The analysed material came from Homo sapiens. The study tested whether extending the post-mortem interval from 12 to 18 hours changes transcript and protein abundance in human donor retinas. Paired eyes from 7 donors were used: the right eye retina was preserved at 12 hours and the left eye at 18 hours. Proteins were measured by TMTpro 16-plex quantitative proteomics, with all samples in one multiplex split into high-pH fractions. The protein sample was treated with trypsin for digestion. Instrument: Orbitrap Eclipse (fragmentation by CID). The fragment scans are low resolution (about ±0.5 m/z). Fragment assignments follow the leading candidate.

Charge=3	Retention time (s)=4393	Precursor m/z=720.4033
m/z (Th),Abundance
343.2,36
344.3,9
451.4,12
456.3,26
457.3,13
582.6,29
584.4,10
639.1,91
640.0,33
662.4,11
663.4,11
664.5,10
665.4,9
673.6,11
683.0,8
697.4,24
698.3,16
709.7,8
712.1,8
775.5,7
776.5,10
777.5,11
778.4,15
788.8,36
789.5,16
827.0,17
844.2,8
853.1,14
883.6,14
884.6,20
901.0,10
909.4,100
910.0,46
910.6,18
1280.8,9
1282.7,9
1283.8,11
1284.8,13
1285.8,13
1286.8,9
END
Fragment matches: 909.4 (b15++); 639.1 (b10++); 343.2 (y3+); 788.8 (b13++); 582.6 (b9++); 456.3 (y4+); 697.4 (y6+); 778.4 (y7-H2O+); 883.6 (y8+); 673.6 (b11-H2O++); 662.4 (b5+); 584.4 (y5+); 775.5 (b6+)
Leading candidate: [+304.2071]-GSAAALC[+57.0215]NNLSVLQLPAR (prob. 90%)
Mods: a TMTpro tag on the N-terminus and carbamidomethylation on C7
Monoisotopic mass: 2158.1853 Da
Precursor error: +1.3 ppm
Bonds covered: 8 of 17
Protein match: WD repeat-containing protein 54 (WDR54, Q9H977)
Location: 12-29
Protein's organism: Homo sapiens
Neutral mass: 2158.188 Da